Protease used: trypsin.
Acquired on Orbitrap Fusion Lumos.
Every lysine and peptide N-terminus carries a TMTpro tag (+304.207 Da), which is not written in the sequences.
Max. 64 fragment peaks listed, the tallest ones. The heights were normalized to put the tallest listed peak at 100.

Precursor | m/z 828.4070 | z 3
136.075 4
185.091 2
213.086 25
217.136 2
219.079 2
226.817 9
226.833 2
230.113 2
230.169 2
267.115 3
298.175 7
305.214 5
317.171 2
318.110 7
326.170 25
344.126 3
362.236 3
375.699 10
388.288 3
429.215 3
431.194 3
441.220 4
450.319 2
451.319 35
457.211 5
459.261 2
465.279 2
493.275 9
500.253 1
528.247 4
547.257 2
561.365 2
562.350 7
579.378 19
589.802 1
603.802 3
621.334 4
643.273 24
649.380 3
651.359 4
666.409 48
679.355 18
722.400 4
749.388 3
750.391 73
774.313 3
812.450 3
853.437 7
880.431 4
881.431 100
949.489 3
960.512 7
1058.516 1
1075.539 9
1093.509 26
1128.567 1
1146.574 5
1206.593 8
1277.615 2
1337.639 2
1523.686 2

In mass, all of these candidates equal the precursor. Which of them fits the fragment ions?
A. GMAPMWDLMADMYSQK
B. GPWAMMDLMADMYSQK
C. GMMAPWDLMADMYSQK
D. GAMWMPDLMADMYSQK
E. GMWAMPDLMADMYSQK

Answer: E
How many b and y ions match? 13 for A, 12 for B, 13 for C, 14 for D and 16 for E.

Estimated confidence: 99%
Peaks accounted for: 451.319 y1, 579.378 y2, 666.409 y3, 960.512 y5, 1075.539 y6, 1146.574 y7, 1277.615 y8, 362.236 b1, 493.275 b2, 679.355 b3, 750.391 b4, 881.431 b5, 1093.509 b7, 1206.593 b8, 1337.639 b9, 1523.686 b11, 561.365 y2-18, 562.350 y2-17, 649.380 y3-17, 812.450 y4-17, 1058.516 y6-17, 1128.567 y7-18, 465.279 a2, 651.359 a3, 722.400 a4, 853.437 a5, 185.091 internal-PD-28, 213.086 internal-PD, 318.110 internal-MAD, 326.170 internal-PDL, 344.126 internal-MPD, 431.194 internal-DLMA, 457.211 internal-MPDL, 528.247 internal-PDLMA, 643.273 internal-PDLMAD, 136.075 immonium Y, 305.214 whole tag